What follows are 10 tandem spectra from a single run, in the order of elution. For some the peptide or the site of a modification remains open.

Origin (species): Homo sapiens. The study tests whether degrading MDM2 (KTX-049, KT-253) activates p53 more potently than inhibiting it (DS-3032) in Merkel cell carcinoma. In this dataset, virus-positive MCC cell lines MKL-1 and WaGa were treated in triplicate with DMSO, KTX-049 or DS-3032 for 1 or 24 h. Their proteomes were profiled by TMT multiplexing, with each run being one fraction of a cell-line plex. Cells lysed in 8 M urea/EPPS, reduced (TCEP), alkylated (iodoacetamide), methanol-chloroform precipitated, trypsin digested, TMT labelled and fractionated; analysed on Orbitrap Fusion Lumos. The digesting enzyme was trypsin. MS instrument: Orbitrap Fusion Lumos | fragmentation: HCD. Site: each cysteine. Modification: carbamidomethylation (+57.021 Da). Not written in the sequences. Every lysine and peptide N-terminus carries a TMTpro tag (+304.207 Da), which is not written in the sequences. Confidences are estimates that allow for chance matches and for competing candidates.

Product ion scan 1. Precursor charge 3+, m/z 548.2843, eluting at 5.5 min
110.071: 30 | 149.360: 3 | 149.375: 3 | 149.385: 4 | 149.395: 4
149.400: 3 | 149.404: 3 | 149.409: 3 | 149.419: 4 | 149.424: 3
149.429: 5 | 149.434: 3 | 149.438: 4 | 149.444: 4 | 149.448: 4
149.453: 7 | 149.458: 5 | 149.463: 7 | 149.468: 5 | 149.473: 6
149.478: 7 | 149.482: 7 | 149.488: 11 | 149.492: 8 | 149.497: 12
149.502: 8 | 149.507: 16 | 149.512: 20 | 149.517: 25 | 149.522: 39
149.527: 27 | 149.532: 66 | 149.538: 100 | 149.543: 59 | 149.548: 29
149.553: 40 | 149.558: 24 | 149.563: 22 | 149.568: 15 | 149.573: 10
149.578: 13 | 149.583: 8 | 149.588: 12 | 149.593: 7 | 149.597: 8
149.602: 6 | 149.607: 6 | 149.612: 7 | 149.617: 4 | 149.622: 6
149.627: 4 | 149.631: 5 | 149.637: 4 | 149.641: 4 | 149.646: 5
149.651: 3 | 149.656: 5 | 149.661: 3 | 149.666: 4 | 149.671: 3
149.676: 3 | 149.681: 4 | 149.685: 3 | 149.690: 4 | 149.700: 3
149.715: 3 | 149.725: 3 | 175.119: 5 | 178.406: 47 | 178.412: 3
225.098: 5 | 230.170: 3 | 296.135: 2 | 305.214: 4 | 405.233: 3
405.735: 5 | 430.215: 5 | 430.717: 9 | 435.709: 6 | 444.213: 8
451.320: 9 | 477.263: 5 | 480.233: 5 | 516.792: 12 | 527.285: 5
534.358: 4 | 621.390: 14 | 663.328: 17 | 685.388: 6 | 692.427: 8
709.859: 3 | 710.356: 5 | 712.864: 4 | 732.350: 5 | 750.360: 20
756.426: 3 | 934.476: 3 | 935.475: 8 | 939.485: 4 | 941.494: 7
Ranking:
* GDADSHASM[Oxidation]K - moderate, 65%
Identified fragments: Imm-H (110.07), b5 (750.36), b4 (663.33), y3-CH4SO (621.39), y1 (451.32), b6++ (444.21), y4-CH4SO (692.43), y3 (685.39), b5-H2O (732.35), b2 (477.26), y2-CH4SO (534.36), intact tag (305.21), y4 (756.43)

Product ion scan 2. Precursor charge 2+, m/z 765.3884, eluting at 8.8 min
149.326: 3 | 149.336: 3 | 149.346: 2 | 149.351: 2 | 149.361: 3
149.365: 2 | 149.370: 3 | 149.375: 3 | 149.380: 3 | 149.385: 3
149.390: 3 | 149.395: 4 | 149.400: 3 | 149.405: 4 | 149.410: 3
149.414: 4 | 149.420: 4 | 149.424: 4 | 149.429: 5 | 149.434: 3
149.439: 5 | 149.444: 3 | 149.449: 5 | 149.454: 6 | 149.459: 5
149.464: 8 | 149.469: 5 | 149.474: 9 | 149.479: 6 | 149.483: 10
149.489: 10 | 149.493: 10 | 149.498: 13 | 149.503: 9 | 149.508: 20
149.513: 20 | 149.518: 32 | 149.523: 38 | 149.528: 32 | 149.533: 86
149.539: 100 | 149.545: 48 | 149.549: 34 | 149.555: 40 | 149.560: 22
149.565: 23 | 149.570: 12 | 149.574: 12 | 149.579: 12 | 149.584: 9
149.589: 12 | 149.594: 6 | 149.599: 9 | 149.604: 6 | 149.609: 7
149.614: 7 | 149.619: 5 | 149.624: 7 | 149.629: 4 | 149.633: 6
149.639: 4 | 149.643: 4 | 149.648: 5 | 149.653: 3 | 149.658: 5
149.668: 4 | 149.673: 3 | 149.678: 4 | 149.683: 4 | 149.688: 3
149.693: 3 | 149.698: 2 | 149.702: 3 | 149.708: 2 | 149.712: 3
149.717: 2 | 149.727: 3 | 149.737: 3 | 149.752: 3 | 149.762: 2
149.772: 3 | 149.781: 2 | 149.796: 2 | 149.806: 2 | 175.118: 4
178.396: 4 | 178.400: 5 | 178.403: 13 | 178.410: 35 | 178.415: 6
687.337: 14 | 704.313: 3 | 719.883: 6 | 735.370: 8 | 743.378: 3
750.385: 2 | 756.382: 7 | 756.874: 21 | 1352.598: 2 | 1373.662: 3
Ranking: none found

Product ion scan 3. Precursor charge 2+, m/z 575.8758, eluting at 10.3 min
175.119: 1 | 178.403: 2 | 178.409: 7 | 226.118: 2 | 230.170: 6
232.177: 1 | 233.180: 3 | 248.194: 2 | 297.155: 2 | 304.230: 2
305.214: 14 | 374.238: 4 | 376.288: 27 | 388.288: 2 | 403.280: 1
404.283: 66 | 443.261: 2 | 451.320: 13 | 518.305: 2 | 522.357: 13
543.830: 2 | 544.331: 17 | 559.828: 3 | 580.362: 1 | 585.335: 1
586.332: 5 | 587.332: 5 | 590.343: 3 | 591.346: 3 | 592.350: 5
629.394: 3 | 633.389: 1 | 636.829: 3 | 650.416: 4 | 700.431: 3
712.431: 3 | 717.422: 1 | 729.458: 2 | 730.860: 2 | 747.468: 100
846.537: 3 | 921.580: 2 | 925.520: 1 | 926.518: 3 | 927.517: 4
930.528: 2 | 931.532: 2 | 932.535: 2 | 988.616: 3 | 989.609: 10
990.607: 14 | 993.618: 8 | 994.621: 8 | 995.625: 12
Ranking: none found

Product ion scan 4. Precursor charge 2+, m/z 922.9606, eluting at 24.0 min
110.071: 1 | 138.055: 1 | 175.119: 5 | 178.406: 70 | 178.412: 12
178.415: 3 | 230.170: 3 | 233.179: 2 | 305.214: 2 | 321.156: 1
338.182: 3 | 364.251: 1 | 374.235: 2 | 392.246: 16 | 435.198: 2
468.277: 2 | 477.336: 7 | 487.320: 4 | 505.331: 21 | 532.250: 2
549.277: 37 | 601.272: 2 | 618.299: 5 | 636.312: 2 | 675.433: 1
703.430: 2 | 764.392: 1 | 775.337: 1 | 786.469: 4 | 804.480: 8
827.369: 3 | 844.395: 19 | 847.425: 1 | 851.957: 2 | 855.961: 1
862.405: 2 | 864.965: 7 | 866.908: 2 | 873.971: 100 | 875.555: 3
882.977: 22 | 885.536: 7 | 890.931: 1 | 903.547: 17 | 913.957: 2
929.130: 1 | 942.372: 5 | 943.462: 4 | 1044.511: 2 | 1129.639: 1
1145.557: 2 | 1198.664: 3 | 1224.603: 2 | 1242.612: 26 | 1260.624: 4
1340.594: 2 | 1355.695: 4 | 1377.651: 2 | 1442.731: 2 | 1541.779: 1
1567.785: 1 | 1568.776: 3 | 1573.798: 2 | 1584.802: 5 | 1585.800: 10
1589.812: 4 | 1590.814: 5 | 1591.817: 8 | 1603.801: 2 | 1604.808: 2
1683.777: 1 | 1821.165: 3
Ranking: no reliable match

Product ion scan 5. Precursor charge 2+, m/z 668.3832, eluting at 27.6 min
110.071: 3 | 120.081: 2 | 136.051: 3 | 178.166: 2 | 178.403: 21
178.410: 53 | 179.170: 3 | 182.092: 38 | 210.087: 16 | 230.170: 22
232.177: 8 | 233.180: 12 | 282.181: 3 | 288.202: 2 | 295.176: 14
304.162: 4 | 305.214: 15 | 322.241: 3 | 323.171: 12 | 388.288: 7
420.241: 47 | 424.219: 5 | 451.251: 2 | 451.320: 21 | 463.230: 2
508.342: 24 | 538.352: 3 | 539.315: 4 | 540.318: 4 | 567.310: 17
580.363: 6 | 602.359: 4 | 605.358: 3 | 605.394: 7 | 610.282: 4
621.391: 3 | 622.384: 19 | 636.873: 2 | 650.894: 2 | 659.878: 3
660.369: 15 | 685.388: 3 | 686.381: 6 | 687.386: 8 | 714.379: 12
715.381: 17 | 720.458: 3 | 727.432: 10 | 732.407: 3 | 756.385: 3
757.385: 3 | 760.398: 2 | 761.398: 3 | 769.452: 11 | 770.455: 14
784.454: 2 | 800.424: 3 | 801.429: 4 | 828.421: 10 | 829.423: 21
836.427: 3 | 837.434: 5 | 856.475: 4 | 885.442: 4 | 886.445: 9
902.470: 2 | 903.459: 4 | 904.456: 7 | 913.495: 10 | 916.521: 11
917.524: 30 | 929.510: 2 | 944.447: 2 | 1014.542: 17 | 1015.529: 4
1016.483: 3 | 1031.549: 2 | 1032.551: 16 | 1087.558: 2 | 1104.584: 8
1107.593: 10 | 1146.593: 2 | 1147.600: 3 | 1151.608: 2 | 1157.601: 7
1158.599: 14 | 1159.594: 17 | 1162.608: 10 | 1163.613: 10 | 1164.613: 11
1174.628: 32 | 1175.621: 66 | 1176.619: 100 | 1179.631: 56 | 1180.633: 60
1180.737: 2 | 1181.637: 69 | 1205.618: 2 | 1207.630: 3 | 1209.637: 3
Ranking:
* NASHNGK - very low, 30%
Identified fragments: y6 (917.52), y2 (508.34), y1 (451.32), y3 (622.38), intact tag (305.21), b4 (714.38), b5 (828.42), b6 (885.44), precursor-NH3++ (659.88), Imm-H (110.07), y3-NH3 (605.36)

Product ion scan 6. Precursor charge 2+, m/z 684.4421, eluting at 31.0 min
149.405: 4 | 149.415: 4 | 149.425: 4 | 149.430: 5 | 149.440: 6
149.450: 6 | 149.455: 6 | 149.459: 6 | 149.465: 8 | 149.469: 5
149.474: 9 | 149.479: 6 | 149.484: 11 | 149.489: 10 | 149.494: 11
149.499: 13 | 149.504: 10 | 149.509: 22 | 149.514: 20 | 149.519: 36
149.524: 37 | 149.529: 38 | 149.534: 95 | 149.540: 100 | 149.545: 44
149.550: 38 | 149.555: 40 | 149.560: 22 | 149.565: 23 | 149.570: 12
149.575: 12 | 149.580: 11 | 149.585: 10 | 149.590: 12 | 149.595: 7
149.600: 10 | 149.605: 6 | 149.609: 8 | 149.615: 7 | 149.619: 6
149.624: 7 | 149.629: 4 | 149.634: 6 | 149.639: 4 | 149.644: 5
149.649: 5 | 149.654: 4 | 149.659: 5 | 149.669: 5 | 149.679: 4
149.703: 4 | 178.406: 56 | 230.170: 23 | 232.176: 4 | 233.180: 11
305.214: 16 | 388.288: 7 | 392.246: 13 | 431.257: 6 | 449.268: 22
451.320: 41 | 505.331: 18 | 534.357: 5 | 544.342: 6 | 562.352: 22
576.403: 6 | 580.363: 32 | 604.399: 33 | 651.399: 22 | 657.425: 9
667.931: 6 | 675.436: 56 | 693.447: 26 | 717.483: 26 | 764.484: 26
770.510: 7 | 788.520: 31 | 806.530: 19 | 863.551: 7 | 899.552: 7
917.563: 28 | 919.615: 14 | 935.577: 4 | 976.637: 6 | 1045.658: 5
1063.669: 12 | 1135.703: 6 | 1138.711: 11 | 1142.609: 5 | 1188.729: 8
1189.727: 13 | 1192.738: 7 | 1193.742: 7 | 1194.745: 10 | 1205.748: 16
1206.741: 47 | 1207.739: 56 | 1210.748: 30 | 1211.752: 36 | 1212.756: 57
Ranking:
* SLVLAEK - very high, 99%
PTMs: only the fixed ones
Monoisotopic mass: 1366.8681 Da
Intensity explained: 23%
Bond coverage: 6 of 6
Identified fragments: precursor-H2O++ (675.44), y1 (451.32), b3 (604.40), y2 (580.36), b5 (788.52), b6 (917.56), y4 (764.48), b4 (717.48), y3 (651.40), y2-H2O (562.35), b2 (505.33), intact tag (305.21), b1 (392.25), b5-H2O (770.51), b6-H2O (899.55), y5 (863.55), a3 (576.40), y6 (976.64)

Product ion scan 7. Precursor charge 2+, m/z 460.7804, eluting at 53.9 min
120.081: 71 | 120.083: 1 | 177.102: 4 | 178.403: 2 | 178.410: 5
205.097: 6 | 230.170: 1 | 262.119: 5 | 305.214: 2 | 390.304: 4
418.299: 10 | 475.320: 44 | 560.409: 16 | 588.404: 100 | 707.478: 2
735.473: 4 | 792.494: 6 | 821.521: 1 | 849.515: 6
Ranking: no reliable match

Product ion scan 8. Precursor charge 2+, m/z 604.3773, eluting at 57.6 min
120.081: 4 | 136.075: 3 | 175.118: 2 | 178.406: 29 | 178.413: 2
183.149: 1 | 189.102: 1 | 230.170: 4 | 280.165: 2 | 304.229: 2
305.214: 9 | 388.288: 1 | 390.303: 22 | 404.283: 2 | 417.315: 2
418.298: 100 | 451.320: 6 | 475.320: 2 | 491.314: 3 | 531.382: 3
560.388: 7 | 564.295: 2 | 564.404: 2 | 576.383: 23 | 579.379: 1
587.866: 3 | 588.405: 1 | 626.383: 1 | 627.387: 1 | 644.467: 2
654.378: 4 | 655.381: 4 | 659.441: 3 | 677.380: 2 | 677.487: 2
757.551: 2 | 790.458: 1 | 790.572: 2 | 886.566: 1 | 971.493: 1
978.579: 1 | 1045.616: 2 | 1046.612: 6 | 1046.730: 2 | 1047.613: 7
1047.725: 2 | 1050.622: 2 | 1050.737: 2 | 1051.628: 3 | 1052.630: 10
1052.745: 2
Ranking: unidentified

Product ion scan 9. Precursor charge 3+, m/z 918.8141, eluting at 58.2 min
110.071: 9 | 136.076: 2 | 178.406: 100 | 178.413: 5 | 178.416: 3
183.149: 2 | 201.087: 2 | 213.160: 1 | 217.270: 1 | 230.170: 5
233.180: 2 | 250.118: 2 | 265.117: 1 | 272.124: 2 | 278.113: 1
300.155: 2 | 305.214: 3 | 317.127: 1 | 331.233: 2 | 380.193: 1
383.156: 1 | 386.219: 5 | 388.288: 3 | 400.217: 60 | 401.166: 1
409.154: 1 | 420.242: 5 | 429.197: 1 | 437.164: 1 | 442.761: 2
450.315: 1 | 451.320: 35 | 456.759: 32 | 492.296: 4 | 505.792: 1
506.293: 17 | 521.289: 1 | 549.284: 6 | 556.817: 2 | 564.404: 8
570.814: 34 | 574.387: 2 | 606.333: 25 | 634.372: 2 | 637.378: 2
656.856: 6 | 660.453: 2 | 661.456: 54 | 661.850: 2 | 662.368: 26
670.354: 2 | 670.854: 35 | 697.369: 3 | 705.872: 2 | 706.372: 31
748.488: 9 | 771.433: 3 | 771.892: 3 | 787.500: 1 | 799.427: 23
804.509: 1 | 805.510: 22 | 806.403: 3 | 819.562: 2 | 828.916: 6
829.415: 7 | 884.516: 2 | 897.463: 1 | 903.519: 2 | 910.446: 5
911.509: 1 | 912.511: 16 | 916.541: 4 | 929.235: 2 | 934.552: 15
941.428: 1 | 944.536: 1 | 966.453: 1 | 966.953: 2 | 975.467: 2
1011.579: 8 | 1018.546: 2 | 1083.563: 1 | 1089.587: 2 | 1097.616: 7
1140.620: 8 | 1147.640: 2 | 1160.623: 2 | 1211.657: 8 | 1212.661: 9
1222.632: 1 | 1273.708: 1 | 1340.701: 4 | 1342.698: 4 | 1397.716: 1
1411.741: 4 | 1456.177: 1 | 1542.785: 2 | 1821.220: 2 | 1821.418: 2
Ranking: none found

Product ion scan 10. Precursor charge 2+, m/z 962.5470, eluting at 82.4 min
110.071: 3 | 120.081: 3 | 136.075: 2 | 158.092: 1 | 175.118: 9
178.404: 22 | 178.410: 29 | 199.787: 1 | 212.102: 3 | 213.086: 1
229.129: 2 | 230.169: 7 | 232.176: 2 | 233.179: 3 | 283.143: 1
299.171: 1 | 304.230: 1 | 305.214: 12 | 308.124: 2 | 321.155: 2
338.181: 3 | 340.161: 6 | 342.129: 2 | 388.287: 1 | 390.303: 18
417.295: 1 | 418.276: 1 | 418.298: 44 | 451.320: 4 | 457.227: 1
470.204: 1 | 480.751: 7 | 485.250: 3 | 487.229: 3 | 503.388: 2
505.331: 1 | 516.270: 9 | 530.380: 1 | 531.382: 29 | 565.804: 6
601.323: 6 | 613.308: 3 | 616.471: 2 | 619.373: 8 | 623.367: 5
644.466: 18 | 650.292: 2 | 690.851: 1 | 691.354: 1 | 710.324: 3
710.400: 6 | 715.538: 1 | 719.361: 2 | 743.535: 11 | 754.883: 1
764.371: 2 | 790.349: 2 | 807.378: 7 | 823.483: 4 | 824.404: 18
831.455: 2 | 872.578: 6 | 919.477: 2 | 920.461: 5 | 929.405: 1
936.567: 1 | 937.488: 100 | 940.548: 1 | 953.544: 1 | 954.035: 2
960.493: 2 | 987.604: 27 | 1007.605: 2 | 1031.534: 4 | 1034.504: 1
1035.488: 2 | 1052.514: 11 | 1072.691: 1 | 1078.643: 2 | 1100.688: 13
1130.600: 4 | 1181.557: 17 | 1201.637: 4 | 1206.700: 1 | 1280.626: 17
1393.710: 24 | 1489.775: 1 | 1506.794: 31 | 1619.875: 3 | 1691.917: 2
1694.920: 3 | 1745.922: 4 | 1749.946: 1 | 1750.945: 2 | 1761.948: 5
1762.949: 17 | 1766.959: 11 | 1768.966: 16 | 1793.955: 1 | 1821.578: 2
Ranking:
* IILVEDLPNQFYR - very high, 99%
PTMs: only the fixed ones
Monoisotopic mass: 1923.0790 Da
Intensity explained: 66%
Bond coverage: 11 of 12
Identified fragments: y7 (937.49), b1 (418.30), y12 (1506.79), b2 (531.38), b6 (987.60), y11 (1393.71), a1 (390.30), y6 (824.40), b3 (644.47), y10 (1280.63), y9 (1181.56), b7 (1100.69), intact tag (305.21), y8 (1052.51), b4 (743.54), y1 (175.12), y6-NH3 (807.38), internal PNQ (340.16), b5 (872.58), y7-NH3 (920.46), internal PN (212.10), y5-NH3 (710.32), y3 (485.25), Imm-F (120.08), internal PNQF (487.23), y2 (338.18), y4 (613.31), precursor-NH3++ (954.04), Imm-Y (136.08), a3 (616.47), y2-NH3 (321.16), internal PNQFY (650.29), y8-NH3 (1035.49), a2 (503.39), a7 (1072.69), precursor-H2O++ (953.54), a4 (715.54), y8-H2O (1034.50), internal LVED (457.23), y1-NH3 (158.09), y12-NH3 (1489.78)